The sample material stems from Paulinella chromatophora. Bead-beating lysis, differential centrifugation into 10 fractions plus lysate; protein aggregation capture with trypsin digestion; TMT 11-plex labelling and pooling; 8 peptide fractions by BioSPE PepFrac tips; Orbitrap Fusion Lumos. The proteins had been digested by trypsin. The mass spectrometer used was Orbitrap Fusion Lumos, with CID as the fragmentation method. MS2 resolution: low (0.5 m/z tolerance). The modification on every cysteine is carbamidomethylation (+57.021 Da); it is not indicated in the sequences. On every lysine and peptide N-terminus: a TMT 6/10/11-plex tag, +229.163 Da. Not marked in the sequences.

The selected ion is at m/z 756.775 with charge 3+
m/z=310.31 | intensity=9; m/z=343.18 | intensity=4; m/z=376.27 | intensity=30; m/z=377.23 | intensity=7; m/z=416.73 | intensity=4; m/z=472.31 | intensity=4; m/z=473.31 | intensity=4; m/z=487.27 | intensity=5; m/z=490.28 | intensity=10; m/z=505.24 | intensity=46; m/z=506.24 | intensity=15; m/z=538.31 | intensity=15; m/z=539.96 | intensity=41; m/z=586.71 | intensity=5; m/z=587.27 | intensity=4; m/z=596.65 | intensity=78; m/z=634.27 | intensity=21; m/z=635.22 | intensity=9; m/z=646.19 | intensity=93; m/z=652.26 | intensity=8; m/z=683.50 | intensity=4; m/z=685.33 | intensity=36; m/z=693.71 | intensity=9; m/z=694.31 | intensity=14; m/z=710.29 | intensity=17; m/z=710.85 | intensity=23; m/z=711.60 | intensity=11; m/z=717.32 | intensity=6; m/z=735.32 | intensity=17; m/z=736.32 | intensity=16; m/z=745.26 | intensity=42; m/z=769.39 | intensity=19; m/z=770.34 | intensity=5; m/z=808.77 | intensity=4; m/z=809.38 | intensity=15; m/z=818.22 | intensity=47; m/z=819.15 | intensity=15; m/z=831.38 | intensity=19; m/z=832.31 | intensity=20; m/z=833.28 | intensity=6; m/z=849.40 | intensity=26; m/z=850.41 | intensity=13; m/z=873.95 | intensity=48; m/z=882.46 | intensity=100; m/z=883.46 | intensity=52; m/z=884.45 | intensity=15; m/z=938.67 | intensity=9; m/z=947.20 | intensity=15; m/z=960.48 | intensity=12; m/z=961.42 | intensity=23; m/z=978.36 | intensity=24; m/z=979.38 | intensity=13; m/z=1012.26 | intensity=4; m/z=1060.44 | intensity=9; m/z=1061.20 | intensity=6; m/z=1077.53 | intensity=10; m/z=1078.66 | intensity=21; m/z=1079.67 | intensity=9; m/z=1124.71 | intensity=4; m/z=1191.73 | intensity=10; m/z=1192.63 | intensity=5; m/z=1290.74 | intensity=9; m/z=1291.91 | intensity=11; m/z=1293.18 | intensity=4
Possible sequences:
  IEPSIIPVLVENTEEK, 99%
Bond coverage: 12 of 15; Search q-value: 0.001; Protein: NAD(P)H-quinone oxidoreductase subunit J, organellar chromatophore (ndhJ, B1X4R3); Position in protein: 2-17; Measured neutral mass: 2267.303 Da
Labelled peaks: [(343.18, "b1"), (376.27, "y1"), (377.23, "y1 13C"), (472.31, "b2"), (487.27, "y2-H2O"), (505.24, "y2"), (506.24, "y2 13C"), (539.96, "b8^2"), (586.71, "y8-H2O^2"), (596.65, "b9^2"), (634.27, "y3"), (635.22, "y3 13C"), (646.19, "b10^2"), (694.31, "y10^2"), (710.85, "b11^2"), (717.32, "y4-H2O"), (735.32, "y4"), (769.39, "b5"), (770.34, "b5 13C"), (818.22, "b13^2"), (831.38, "y5-H2O"), (832.31, "y5-NH3"), (833.28, "y5-NH3 13C"), (849.40, "y5"), (882.46, "b6 or b14^2"), (947.20, "b15^2"), (960.48, "y6-H2O"), (961.42, "y6-NH3 or b7-H2O"), (978.36, "y6"), (979.38, "y6 13C"), (1060.44, "y7-NH3"), (1077.53, "y7"), (1078.66, "b8"), (1079.67, "b8 13C"), (1191.73, "b9"), (1192.63, "b9 13C"), (1290.74, "b10")]